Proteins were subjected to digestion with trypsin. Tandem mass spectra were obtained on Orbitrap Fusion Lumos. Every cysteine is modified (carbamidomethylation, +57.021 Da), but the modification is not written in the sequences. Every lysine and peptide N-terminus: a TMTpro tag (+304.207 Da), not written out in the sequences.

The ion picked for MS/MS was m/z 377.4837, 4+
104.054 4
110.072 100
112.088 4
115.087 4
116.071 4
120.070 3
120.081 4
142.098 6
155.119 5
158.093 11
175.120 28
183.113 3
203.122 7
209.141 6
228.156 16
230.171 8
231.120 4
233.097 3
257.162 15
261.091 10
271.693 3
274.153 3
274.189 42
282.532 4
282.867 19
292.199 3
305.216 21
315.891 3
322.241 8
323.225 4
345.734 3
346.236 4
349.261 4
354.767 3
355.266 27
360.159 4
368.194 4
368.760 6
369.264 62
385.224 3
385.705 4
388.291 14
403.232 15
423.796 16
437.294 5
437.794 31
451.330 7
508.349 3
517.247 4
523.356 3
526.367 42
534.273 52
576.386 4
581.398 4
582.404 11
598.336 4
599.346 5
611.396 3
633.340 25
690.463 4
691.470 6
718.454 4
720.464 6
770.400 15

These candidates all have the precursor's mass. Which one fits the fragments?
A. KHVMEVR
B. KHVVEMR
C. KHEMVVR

Answer: A
Match counts for b and y ions: 10 for A, 8 for B and 8 for C.

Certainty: 0.99
Peaks accounted for: imm H 110.07, b1^2 369.26, y4 534.27, y2 274.19, b2^2 437.79, y1 175.12, y5 633.34, whole tag 305.22, y3 403.23, y6 770.40, y2-NH3 257.16, y1-NH3 158.09, internal-ME 261.09, y4-NH3 517.25, imm M 104.05, internal-VME 360.16, y6^2 385.71, imm R-NH3 112.09, internal-ME-CO 233.10, y3-H2O 385.22, b2^3 292.20